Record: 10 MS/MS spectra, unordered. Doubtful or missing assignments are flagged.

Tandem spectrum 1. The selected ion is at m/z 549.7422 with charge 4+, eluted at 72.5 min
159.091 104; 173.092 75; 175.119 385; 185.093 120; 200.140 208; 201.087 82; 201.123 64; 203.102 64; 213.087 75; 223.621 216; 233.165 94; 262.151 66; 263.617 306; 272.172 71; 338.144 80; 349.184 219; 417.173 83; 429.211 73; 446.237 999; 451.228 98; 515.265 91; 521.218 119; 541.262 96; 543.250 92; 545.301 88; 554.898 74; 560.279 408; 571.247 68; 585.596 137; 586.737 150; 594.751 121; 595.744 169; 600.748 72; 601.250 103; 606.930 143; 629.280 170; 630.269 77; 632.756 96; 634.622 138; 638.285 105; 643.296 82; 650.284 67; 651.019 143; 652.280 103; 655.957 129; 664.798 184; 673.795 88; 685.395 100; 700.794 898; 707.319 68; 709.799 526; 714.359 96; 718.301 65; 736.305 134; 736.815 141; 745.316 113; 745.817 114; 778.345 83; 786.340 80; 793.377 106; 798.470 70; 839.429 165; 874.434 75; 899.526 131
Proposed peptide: ETFGVNNAVYGIDAM[Oxidation]NPSSR and a potassium ion in place of a proton (+37.956 Da), position not fixed by the fragments - low
Fragment annotation: 175.119 (y1), 203.102 (a2), 213.087 (b2-H2O), 223.621 (y4++), 262.151 (y2), 349.184 (y3), 417.173 (b4-H2O), 429.211 (y4-NH3), 446.237 (y4), 543.250 (y5-NH3), 560.279 (y5), 632.756 (y11++), 707.319 (y6), 714.359 (y7-CH4SO), 745.316 (b7-NH3), 778.345 (y7)

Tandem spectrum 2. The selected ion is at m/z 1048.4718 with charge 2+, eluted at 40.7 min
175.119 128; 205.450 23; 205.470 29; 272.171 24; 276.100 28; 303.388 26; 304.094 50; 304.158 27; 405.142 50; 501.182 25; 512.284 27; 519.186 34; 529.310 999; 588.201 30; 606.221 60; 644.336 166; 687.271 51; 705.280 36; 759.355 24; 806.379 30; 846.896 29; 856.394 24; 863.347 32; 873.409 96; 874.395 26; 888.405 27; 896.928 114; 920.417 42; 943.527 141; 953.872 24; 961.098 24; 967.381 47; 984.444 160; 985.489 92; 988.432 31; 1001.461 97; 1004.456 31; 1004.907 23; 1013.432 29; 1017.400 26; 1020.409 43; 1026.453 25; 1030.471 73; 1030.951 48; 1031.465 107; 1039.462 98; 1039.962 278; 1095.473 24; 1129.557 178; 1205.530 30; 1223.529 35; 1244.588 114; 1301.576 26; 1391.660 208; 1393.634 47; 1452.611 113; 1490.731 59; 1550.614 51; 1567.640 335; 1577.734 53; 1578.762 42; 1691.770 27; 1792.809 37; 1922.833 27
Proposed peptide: C[Carbamidomethyl]E[Methyl]TNSVFDKQNDDPKER - high
Molecular formula: C85H134N26O34S | Mass error: +0.7 ppm | Matched intensity: 78%
Fragment annotation: 175.119 (y1), 276.100 (a2), 304.094 (b2), 304.158 (y2), 405.142 (b3), 501.182 (b4-H2O), 512.284 (y4-NH3), 519.186 (b4), 529.310 (y4), 588.201 (b5-H2O), 606.221 (b5), 644.336 (y5), 687.271 (b6-H2O), 705.280 (b6), 759.355 (y6), 856.394 (y7-NH3), 873.409 (y7), 888.405 (y15-NH3++), 896.928 (y15++), 967.381 (b8), 984.444 (y8-NH3), 1001.461 (y8), 1039.462 (parent-H2O++), 1039.962 (parent-NH3++), 1095.473 (b9), 1129.557 (y9), 1205.530 (b10-H2O), 1223.529 (b10), 1244.588 (y10), 1391.660 (y11), 1452.611 (b12), 1490.731 (y12), 1550.614 (b13-NH3), 1567.640 (b13), 1577.734 (y13), 1691.770 (y14), 1792.809 (b15)

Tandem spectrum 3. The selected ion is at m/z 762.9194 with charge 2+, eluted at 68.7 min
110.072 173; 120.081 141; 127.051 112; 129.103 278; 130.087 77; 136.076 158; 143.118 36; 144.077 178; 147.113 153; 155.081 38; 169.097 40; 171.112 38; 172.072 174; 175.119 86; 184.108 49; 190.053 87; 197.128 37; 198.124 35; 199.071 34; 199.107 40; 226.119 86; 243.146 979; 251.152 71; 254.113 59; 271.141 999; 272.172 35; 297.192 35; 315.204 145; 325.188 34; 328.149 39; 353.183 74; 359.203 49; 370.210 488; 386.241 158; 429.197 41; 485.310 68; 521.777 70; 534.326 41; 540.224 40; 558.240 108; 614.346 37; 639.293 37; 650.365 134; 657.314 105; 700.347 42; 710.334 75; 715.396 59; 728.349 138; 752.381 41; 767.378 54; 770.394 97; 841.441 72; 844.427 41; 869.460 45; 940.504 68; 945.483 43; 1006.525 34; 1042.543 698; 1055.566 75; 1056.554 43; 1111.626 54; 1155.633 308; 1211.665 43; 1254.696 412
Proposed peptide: [Carbamidomethyl]-NVVLPTETEVAPAK - moderate
Fragment annotation: 129.103 (y1-H2O), 130.087 (y1-NH3), 143.118 (VA-CO internal), 144.077 (a1), 147.113 (y1), 169.097 (AP internal), 171.112 (VA internal), 172.072 (b1), 199.107 (PT internal), 243.146 (a2), 254.113 (b2-NH3), 271.141 (b2), 297.192 (y3-H2O), 315.204 (y3), 328.149 (PTE internal), 353.183 (b3-NH3), 370.210 (b3), 386.241 (y4), 429.197 (PTET internal), 485.310 (y5), 521.777 (y10++), 558.240 (PTETE internal), 614.346 (y6), 657.314 (PTETEV internal), 715.396 (y7), 945.483 (y9), 1042.543 (y10), 1155.633 (y11), 1254.696 (y12)

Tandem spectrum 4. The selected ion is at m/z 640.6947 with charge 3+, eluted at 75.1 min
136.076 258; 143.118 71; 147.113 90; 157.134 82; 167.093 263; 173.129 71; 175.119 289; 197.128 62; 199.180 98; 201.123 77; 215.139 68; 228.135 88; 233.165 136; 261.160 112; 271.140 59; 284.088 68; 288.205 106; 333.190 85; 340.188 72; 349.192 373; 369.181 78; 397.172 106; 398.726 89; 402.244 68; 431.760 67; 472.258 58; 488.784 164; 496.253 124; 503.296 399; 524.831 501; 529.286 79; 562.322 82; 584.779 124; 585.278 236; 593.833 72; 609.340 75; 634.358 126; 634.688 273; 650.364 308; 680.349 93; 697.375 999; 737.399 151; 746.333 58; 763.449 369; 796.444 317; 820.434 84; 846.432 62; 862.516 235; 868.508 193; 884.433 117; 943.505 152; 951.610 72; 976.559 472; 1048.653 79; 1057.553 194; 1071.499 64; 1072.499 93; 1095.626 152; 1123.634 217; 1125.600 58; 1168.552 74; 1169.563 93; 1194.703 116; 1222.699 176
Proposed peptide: no peptide assigned

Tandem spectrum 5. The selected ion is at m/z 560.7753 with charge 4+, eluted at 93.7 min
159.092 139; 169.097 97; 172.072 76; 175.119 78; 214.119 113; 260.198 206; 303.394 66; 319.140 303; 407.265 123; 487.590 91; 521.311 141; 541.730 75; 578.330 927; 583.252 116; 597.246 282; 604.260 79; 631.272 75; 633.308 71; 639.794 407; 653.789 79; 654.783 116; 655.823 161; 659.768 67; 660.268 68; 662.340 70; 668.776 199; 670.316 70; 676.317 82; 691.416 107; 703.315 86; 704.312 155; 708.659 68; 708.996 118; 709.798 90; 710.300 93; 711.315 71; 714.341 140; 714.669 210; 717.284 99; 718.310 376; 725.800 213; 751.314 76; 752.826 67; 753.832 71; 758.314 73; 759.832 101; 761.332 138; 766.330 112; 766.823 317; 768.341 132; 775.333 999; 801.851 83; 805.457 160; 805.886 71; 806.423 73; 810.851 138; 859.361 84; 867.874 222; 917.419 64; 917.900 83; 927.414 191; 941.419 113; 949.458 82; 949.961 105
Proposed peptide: VNESSLNWPQLENIGNFIK with a potassium ion in place of a proton (+37.956 Da); the site is not settled - high
Fragment annotation: 159.092 (imm W), 214.119 (b2), 260.198 (y2), 319.140 (GNF internal), 407.265 (y3), 521.311 (y4), 578.330 (y5), 655.823 (y11++), 691.416 (y6), 805.457 (y7), 805.886 (y13++), 949.458 (y16++), 949.961 (y16++ isotope)

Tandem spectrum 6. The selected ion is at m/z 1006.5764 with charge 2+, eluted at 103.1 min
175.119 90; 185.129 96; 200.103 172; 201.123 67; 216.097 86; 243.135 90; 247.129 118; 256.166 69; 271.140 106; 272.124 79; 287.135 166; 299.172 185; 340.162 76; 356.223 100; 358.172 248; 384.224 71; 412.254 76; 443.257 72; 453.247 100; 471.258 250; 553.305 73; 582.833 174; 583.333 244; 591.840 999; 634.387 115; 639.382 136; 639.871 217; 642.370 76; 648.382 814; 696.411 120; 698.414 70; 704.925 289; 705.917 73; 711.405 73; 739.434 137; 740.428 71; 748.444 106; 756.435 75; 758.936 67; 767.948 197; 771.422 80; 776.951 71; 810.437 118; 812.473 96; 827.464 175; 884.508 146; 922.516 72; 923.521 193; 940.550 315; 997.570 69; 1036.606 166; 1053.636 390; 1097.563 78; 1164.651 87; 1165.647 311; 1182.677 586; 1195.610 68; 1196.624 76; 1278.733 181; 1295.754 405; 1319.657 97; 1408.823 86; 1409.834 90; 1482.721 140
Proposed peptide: QAVITK[Carbamidomethyl]ELIEIISGAAALD - low; alternatively QAVITKE[Carbamidomethyl]LIEIISGAAALD - very low
The fragments leave the site open.
Fragment annotation, taking the likeliest candidate: 185.129 (AL internal), 200.103 (b2), 201.123 (IS internal), 216.097 (SGA internal), 243.135 (EL internal), 247.129 (y2), 256.166 (AAL internal), 271.140 (GAAA internal), 287.135 (SGAA internal), 299.172 (b3), 412.254 (b4), 582.833 (b10-H2O++), 583.333 (b10-NH3++), 591.840 (b10++), 639.382 (b11-H2O++), 639.871 (b11-NH3++), 648.382 (b11++), 696.411 (b12-NH3++), 698.414 (b6), 704.925 (b12++), 739.434 (b13-H2O++), 748.444 (b13++), 767.948 (b14-H2O++), 776.951 (b14++), 810.437 (b7-NH3), 812.473 (b15++), 827.464 (b7), 923.521 (b8-NH3), 940.550 (b8), 997.570 (parent-H2O++), 1036.606 (b9-NH3), 1053.636 (b9), 1164.651 (b10-H2O), 1165.647 (b10-NH3), 1182.677 (b10), 1278.733 (b11-NH3), 1295.754 (b11), 1408.823 (b12), 1409.834 (b12 isotope)

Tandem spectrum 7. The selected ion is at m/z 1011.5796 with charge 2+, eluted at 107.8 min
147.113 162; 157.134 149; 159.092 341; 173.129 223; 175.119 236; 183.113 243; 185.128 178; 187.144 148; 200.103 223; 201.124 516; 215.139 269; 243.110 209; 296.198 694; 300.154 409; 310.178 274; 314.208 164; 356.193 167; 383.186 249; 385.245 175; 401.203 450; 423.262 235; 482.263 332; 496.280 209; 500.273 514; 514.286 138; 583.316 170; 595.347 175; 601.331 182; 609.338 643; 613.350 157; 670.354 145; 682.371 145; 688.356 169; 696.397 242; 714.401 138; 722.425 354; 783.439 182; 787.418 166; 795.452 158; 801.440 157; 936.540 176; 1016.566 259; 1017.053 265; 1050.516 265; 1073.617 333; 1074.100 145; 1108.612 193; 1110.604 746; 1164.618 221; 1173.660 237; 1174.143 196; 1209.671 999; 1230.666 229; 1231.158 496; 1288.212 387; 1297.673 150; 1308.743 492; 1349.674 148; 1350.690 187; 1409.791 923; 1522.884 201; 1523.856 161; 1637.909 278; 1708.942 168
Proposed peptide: VTLADITVVC[Propionamide]TLLWLYK - moderate
Fragment annotation: 147.113 (y1), 157.134 (LA-CO internal), 159.092 (imm W), 173.129 (a2), 183.113 (b2-H2O), 185.128 (LA internal), 187.144 (TL-CO internal), 201.124 (b2), 215.139 (TL internal), 296.198 (b3-H2O), 300.154 (LAD internal), 310.178 (y2), 314.208 (b3), 385.245 (b4), 401.203 (TLAD internal), 423.262 (y3), 482.263 (b5-H2O), 500.273 (b5), 595.347 (b6-H2O), 609.338 (y4), 613.350 (b6), 696.397 (b7-H2O), 714.401 (b7), 722.425 (y5), 1110.604 (y8), 1209.671 (y9), 1308.743 (y10), 1409.791 (y11), 1522.884 (y12), 1637.909 (y13), 1708.942 (y14)

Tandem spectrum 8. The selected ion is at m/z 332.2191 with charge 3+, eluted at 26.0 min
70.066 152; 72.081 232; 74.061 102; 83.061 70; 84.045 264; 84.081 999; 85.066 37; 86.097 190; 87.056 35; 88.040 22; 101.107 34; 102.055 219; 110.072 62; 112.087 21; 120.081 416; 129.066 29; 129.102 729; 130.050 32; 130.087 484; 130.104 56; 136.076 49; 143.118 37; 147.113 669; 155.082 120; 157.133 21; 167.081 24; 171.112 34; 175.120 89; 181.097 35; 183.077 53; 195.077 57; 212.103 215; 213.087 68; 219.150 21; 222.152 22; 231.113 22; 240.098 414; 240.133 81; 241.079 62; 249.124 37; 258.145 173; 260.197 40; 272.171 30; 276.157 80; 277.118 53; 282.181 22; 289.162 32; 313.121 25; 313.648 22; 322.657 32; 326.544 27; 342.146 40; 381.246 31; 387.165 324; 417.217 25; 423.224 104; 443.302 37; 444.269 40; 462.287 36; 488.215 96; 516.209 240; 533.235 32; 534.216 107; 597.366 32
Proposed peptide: no reliable match

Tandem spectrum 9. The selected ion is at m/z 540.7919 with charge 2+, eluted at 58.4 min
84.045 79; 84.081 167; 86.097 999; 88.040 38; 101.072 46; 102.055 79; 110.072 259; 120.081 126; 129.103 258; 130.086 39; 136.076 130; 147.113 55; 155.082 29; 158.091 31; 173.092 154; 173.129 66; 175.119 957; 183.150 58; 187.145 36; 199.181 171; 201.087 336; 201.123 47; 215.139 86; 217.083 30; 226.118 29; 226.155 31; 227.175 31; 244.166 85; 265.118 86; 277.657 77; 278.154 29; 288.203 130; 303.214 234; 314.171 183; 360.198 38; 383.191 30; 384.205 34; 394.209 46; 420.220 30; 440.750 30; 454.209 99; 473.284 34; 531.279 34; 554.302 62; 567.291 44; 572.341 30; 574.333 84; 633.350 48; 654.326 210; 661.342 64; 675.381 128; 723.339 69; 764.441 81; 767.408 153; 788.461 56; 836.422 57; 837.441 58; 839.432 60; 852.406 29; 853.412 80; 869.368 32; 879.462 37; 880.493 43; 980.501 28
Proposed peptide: AEIISLC[Trioxidation]KR - high
Molecular formula: C44H81N13O16S | Mass error: +4.4 ppm | Matched intensity: 59%
Fragment annotation: 84.045 (imm E-H2O), 84.081 (imm K-NH3), 86.097 (imm L/I), 102.055 (imm E), 158.091 (y1-NH3), 173.092 (a2), 173.129 (IS-CO internal), 175.119 (y1), 199.181 (II-CO internal), 201.087 (b2), 201.123 (IS internal), 227.175 (II internal), 303.214 (y2), 314.171 (b3), 384.205 (y6++), 440.750 (y7++), 454.209 (y3), 567.291 (y4), 654.326 (y5), 767.408 (y6), 880.493 (y7)

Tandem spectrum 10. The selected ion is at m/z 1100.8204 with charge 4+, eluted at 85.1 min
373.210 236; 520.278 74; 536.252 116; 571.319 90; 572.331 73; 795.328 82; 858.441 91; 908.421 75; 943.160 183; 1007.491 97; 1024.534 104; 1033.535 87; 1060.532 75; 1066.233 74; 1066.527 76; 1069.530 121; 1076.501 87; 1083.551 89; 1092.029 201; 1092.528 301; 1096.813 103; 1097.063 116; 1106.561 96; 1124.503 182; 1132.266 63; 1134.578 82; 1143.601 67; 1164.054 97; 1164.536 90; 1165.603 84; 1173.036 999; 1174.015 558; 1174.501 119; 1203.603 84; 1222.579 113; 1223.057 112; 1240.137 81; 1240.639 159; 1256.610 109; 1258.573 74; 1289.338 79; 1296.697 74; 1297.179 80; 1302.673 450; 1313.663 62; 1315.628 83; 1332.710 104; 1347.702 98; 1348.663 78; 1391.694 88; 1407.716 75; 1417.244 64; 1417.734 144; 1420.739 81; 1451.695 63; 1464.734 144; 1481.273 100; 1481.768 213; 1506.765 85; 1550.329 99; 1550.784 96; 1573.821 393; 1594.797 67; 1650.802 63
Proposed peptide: RGPVWQEAPQLPVDPHRDTILNAIEQHPVVVISGDTGC[Propionamide]GK - very low
Fragment annotation: 536.252 (y5), 795.328 (y8), 908.421 (y9), 943.160 (y26+++), 1007.491 (y10), 1033.535 (b27+++), 1106.561 (y11), 1297.179 (y24++), 1302.673 (y13), 1417.244 (b25++), 1417.734 (b25++ isotope), 1481.273 (b26++), 1481.768 (b26++ isotope), 1550.784 (y15-NH3), 1573.821 (b14)

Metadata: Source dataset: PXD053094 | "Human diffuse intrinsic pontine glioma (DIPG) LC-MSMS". Sampled organism(s): Homo sapiens. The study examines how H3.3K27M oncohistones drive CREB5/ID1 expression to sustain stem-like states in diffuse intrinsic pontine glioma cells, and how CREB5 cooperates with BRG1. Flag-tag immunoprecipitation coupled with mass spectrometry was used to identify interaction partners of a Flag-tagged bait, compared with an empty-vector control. Recorded for this sample: material: anti-Flag immunoprecipitate from whole-cell lysate; extract: Flag affinity pull-down, SDS-PAGE gel bands. Protease: trypsin. MS2 spectra: HCD, acquired on Q Exactive HF.